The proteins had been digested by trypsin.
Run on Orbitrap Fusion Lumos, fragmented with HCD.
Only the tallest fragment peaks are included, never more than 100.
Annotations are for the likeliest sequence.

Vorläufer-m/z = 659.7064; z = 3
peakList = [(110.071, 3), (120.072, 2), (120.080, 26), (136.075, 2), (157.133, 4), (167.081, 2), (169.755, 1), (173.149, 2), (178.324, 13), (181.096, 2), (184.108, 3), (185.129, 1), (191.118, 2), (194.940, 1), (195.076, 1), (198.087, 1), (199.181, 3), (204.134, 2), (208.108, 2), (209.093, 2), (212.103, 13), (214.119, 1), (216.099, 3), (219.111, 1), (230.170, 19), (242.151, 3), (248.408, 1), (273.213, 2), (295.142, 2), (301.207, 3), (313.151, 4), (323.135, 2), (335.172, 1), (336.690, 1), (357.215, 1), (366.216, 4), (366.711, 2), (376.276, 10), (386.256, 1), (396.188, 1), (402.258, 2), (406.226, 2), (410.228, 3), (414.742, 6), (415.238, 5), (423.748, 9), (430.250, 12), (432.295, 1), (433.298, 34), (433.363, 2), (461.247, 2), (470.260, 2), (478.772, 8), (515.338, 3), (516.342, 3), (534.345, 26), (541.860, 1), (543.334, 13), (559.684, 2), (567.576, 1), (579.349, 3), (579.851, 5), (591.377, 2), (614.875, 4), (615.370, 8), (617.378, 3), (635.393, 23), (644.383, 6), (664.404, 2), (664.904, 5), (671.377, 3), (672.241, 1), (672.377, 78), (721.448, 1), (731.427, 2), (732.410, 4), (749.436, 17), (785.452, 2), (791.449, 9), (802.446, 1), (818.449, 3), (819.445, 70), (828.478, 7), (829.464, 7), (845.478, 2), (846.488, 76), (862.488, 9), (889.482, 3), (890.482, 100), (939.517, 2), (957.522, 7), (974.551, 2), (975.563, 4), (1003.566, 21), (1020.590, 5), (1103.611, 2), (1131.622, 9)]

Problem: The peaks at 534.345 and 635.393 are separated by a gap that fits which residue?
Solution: A gap of 101.048 fits threonine (T), residue mass 101.048.

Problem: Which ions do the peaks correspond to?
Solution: 120.080: imm(F), 157.133: internal AI-CO, 184.108: internal PN-CO, 185.129: internal AI, 191.118: internal FA-CO, 198.087: internal NT-H2O, 212.103: internal PN, 216.099: internal NT, 219.111: internal FA, 230.170: tag ion, 242.151: internal IQ, 273.213: a1, 295.142: internal PNT-H2O, 301.207: b1, 313.151: internal PNT, 366.216: y5-H2O^2, 366.711: y5-NH3^2, 376.276: y1, 402.258: a2, 414.742: y6-H2O^2, 415.238: y6-NH3^2, 423.748: y6^2, 430.250: b2, 433.298: y2, 478.772: y7-H2O^2, 515.338: a3, 534.345: y3, 543.334: b3, 617.378: y4-H2O, 635.393: y4, 644.383: a4, 672.377: b4, 731.427: y5-H2O, 732.410: y5-NH3, 749.436: y5, 791.449: a5, 819.445: b5, 828.478: y6-H2O, 829.464: y6-NH3, 846.488: y6, 862.488: a6, 890.482: b6, 957.522: y7-NH3, 974.551: y7, 1003.566: b7, 1131.622: b8

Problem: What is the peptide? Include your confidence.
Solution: (+229.16)-AELEFAIQPNTTGK(+229.16)
Match confidence: 99%

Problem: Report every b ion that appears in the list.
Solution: b1, b2, b3, b4, b5, b6, b7 and b8.